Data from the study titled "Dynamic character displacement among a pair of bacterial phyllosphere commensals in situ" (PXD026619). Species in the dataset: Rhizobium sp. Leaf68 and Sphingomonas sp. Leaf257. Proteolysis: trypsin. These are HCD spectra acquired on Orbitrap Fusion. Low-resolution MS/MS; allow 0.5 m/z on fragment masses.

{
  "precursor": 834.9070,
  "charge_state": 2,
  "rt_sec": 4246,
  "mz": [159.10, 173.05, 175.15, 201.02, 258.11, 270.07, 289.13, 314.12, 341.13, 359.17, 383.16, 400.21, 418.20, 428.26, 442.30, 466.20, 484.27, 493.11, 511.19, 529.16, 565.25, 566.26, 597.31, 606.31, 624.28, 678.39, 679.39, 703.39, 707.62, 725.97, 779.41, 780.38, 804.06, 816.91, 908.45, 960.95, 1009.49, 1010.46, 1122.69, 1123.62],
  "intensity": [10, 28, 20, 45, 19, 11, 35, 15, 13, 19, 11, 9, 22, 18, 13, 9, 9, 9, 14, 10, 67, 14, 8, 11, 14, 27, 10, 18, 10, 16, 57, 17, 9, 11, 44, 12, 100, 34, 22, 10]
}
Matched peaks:
y1 175.15
y2 289.13
y3 418.20
y4 565.25
y5 678.39
y6 779.41
y7 908.45
y8 1009.49
y9 1122.69
b2 201.02
b3 258.11
b4 359.17
y3-H2O 400.21
y13-H2O^2+ 725.97
b4-H2O 341.13
b5-H2O 428.26
b6-H2O 529.16
a2 173.05
y4 iso1 566.26
y5 iso1 679.39
y6 iso1 780.38
y8 iso1 1010.46
y9 iso1 1123.62
Interpretation: AEGTSTLTETIFENR (almost certain)
Molecular formula: C70H113N19O28
Monoisotopic mass: 1667.8002 Da
Intensity explained: 77%
Backbone bonds with an ion: 12 of 14
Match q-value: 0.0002